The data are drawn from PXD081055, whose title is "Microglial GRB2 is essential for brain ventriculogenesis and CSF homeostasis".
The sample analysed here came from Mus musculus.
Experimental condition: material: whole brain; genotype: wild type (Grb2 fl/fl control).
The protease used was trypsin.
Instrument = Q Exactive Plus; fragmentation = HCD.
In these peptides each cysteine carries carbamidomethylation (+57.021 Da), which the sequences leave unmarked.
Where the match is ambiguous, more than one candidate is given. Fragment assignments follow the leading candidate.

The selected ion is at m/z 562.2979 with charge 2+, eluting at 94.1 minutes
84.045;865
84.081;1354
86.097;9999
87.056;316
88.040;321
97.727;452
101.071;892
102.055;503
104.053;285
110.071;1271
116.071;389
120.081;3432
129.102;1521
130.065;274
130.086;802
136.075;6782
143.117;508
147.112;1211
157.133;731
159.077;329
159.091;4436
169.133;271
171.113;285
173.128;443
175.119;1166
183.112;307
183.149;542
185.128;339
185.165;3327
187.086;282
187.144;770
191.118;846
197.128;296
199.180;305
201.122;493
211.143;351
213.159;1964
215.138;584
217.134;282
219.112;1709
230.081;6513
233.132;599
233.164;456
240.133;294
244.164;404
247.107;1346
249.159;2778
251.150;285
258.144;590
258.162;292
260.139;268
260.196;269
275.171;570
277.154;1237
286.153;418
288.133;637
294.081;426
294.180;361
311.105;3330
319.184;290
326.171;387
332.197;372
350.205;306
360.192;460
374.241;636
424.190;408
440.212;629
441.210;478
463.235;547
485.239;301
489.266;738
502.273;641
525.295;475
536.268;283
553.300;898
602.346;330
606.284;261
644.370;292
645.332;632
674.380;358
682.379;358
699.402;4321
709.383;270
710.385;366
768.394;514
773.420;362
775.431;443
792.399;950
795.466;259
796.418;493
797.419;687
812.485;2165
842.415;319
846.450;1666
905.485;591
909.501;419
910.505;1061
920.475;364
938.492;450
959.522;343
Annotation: 147.112: y1, 260.196: y2, 374.241: y3, 489.266: y4, 602.346: y5, 699.402: y6, 350.205: y6++, 812.485: y7, 959.522: y8, 311.105: b2, 424.190: b3, 129.102: y1-H2O, 130.086: y1-NH3, 682.379: y6-NH3, 795.466: y7-NH3, 247.107: b2-CH4SO, 360.192: b3-CH4SO, 326.171: internal PLD, 440.212: internal PLDN, 553.300: internal PLDNL, 84.081: imm. K-NH3, 86.097: imm. L/I, 87.056: imm. N, 88.040: imm. D, 104.053: imm. M, 136.075: imm. Y
Possible sequences: {"YM(+15.99)LPLDNLK as its M+1 isotope": "90%"}
Modified residues: oxidation on M2
Molecular formula: C51H83N11O15S
Monoisotopic mass: 1121.5791 Da
Explained intensity: 40%
Bond coverage: 8 of 8
Measured neutral mass: 1122.581 Da (M+1 peak)
Order taken from the database: none
Likely interfering peptide: AFLFQDVQR (2+), giving 175.119: y1, 219.112: b2, 332.197: b3, 645.332: y5, 792.399: y6, 905.485: y7